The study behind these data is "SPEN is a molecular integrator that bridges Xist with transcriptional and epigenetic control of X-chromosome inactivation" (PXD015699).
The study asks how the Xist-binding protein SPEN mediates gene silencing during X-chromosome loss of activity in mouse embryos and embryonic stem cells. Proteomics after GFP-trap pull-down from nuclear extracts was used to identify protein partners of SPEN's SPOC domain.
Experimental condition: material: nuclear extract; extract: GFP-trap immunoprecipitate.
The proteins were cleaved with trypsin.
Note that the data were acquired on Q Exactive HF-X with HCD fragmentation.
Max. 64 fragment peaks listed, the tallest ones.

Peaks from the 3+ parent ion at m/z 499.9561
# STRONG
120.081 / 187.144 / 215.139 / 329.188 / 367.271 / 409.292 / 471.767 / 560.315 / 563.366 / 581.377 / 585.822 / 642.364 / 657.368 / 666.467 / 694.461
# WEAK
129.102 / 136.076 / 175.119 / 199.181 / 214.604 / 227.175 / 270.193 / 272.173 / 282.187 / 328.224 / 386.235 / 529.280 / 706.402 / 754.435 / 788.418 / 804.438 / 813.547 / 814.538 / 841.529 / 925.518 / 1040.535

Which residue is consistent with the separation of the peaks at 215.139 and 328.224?
A gap of 113.085 fits leucine or isoleucine (L/I), residue mass 113.084.

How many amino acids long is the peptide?
13 residues.

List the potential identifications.
#1 TLLLDGNPFRVPR [secure]

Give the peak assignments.
immonium F 120.081, y1 175.119, a2 187.144, int LL-28 199.181, b2 215.139, int LL 227.175, y2 272.173, b3 328.224, y6^2+ 386.235, y8^2+ 471.767, y9^2+ 529.280, y10^2+ 585.822, y11^2+ 642.364, y6-17 754.435, y9-17 1040.535